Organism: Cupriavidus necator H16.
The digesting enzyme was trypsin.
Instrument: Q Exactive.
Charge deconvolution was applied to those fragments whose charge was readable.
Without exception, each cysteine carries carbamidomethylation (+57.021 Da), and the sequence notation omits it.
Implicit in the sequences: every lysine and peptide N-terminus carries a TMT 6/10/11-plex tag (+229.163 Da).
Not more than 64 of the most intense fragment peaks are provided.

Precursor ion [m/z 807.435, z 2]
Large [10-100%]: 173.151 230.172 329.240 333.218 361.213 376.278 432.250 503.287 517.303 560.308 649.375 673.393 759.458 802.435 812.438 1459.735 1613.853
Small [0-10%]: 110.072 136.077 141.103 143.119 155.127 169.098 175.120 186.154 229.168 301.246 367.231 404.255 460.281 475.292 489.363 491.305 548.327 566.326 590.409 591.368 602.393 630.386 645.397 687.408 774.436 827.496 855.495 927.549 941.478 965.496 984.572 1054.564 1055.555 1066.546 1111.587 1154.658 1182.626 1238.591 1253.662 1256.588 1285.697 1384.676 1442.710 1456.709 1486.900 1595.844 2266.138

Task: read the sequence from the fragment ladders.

Precursor (2+) at m/z 807.435: neutral mass 1612.855 Da.

y ions read from the C-terminal end; the starting point is water plus a proton (19.018):
y1 376.278: +357.260 = K(+229.16)
y2 491.305: +115.027 = D
y3 548.327: +57.022 = G
y4 649.375: +101.048 = T
y5 812.438: +163.063 = Y
y6 941.478: +129.040 = E
y7 1054.564: +113.086 = L/I
y8 1111.587: +57.023 = G
y9 1182.626: +71.039 = A
y10 1253.662: +71.036 = A
End of the y ladder to MH+: 360.20 = M with the terminal +229.16

b ladder (N-terminus first), start = proton (1.007):
b1 361.213: +360.206 = M with the terminal +229.16
b2 432.250: +71.037 = A
b3 503.287: +71.037 = A
b4 560.308: +57.021 = G
b5 673.393: +113.085 = L/I
b6 802.435: +129.042 = E
b7 965.496: +163.061 = Y
b8 1066.546: +101.050 = T
b10 1238.591: +172.045 = possibly D + G
Delta (MH+ - H2O - last b): 357.26 = K(+229.16)

Assigned peptide MAAGLEYTGDK, theoretical mass 1612.854 Da. Caveat: nothing in these steps tells L from I.

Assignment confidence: 99%
Peak annotations: 136.077 (Imm-Y), 230.172 (tag ion), 333.218 (a1+), 361.213 (b1+), 376.278 (y1+), 404.255 (a2+), 432.250 (b2+), 475.292 (a3+), 491.305 (y2+), 503.287 (b3+), 548.327 (y3+), 560.308 (b4+), 645.397 (a5+), 649.375 (y4+), 673.393 (b5+), 774.436 (a6+), 802.435 (b6+), 812.438 (y5+), 941.478 (y6+), 965.496 (b7+), 1054.564 (y7+), 1066.546 (b8+), 1111.587 (y8+), 1182.626 (y9+), 1238.591 (b10+), 1253.662 (y10+)